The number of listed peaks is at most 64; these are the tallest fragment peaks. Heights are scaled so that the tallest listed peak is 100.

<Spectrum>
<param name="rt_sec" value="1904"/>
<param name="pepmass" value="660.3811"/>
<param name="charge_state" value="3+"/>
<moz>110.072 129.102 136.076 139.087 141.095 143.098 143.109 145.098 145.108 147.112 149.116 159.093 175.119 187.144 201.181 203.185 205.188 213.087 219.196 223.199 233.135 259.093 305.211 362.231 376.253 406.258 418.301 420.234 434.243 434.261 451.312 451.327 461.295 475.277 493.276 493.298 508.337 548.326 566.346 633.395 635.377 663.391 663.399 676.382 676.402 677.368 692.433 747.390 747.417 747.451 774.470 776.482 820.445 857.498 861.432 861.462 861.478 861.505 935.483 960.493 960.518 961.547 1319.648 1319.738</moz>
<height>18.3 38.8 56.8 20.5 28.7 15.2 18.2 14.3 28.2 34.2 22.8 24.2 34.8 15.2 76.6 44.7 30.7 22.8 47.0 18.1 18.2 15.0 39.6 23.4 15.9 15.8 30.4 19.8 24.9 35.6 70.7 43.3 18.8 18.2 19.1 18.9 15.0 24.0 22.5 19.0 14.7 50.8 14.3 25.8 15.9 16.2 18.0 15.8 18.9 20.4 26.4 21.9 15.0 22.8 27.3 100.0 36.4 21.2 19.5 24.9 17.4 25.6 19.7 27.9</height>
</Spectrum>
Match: (+304.21)-ELEANVLATAPDK(+304.21)
Chance of being right: 99%
Runners-up: n/a
Chemical formula: C73[13C]14H147N21[15N]2O28
Precursor error: +0.9 ppm
Explained intensity: 22%
Cleavages seen: 8 of 12
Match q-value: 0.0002
From protein: Structural maintenance of chromosomes protein (SMC4, A0ABI7WVL8)
Taxon: Felis catus
Fragment matches: 451.312 (y1), 566.346 (y2), 663.399 (y3), 434.261 (b1), 676.382 (b3), 747.417 (b4), 861.462 (b5), 960.518 (b6), 548.326 (y2-H2O), 406.258 (a1), 305.211 (cleaved tag)

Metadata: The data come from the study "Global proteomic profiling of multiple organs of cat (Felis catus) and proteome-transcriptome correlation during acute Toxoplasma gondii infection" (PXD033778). Sample species: Felis catus. Recorded for this sample: time: 7 days post-infection. Digestion was done with trypsin. Which instrument? TripleTOF 5600.